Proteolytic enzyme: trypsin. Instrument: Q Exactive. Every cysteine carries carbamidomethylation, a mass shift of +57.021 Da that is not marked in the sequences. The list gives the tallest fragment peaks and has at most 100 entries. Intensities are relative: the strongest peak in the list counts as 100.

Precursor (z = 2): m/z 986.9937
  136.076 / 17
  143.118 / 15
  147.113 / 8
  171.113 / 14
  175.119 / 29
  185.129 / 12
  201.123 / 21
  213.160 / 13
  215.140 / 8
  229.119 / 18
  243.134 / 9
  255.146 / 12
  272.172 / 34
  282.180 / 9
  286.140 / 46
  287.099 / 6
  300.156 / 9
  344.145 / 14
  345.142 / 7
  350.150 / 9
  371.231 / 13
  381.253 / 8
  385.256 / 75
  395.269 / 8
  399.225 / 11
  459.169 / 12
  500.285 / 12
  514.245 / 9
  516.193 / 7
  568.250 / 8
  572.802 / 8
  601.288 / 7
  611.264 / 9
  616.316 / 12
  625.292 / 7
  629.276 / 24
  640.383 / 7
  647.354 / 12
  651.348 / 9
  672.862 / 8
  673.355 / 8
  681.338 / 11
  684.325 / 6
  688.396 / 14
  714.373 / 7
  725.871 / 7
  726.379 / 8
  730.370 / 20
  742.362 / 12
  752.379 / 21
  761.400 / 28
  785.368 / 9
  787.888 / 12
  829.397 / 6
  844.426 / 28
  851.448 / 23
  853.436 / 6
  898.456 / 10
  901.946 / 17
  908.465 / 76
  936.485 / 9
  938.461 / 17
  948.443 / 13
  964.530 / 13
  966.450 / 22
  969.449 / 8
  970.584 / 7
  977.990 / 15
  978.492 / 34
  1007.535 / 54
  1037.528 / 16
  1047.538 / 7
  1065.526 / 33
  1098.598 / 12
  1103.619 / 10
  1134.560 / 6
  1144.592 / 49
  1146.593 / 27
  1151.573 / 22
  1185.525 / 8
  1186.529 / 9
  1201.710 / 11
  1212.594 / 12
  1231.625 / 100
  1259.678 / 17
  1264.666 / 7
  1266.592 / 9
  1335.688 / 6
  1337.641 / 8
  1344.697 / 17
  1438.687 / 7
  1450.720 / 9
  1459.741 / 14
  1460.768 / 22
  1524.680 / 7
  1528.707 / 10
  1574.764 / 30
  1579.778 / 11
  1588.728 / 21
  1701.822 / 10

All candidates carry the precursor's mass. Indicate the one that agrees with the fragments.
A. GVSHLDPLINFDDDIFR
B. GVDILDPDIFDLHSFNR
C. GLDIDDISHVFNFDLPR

C - GLDIDDISHVFNFDLPR.

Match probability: 0.99
Assignments:
| m/z | ion |
|---|---|
| 1231.625 | y10 |
| 908.465 | y7 |
| 385.256 | y3 |
| 1007.535 | y8 |
| 1144.592 | y9 |
| 286.140 | b3 |
| 272.172 | y2 |
| 978.492 | parent-NH3^2+ |
| 1065.526 | b10 |
| 1574.764 | y13 |
| 175.119 | y1 |
| 761.400 | y6 |
| 844.426 | y14^2+ |
| 629.276 | b6 |
| 1460.768 | y12 isotope |
| 966.450 | b9 |
| 1588.728 | b14 |
| 201.123 | int(IS) |
| 730.370 | y12^2+ |
| 229.119 | int(LD) |
| 901.946 | y15^2+ |
| 1344.697 | y11 |
| 938.461 | a9 |
| 1037.528 | a10 |
| 977.990 | parent-H2O^2+ |
| 143.118 | a2 |
| 344.145 | int(DID) |
| 171.113 | b2 |
| 1459.741 | y12 |
| 948.443 | b9-H2O |
| 371.231 | a4 |
| 616.316 | y10^2+ |
| 255.146 | y2-NH3 |
| 1212.594 | b11 |
| 459.169 | int(DIDD) |
| 787.888 | y13^2+ |
| 742.362 | b7 |
| 647.354 | y5 |
| 500.285 | y4 |
| 399.225 | b4 |
| 1701.822 | b15 |
| 514.245 | b5 |
| 611.264 | b6-H2O |
| 672.862 | y11^2+ |
| 673.355 | y11^2+ isotope |
| 572.802 | y9^2+ |
| 345.142 | int(DID) isotope |
| 714.373 | a7 |
| 601.288 | a6 |
| 829.397 | b8 |